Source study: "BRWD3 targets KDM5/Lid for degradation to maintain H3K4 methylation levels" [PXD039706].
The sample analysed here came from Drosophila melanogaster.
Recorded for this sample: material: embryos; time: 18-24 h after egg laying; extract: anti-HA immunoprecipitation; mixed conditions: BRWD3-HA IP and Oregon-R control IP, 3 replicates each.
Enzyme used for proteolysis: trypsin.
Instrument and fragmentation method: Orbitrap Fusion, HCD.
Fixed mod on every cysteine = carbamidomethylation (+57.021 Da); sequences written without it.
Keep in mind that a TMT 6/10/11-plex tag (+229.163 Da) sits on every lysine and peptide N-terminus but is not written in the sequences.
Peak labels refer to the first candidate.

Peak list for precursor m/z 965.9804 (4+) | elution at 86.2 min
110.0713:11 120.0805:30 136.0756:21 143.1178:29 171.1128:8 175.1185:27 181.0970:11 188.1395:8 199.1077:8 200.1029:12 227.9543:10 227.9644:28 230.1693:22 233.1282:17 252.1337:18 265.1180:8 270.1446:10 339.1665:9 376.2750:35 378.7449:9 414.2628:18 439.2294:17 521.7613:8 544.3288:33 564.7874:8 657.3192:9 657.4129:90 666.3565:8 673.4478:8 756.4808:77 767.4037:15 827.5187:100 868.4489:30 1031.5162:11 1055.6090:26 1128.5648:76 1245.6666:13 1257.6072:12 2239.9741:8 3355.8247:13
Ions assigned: 175.1185 (y1), 439.2294 (y3), 666.3565 (y5), 767.4037 (y6), 868.4489 (y7), 1031.5162 (y8), 1128.5648 (y9), 564.7874 (y9++), 1257.6072 (y10), 544.3288 (b3), 657.4129 (b4), 756.4808 (b5), 827.5187 (b6), 1055.6090 (b8), 143.1178 (VA-CO internal), 171.1128 (VA internal), 181.0970 (PT-H2O internal), 199.1077 (PT internal), 200.1029 (AQ internal), 252.1337 (PTA-H2O internal), 265.1180 (YT internal), 270.1446 (PTA internal), 120.0805 (immonium F), 136.0756 (immonium Y), 230.1693 (cleaved tag)
Call: NSLLVAPMPTASTAQIMGNNESFEPYTTNIYTR 90%
Modified residues: only the fixed ones | Elemental formula: C166[13C]4H267N42[15N]O55S2 | Precursor mass error: -1.0 ppm | Intensity explained: 78% | Cleavages seen: 13 of 32 | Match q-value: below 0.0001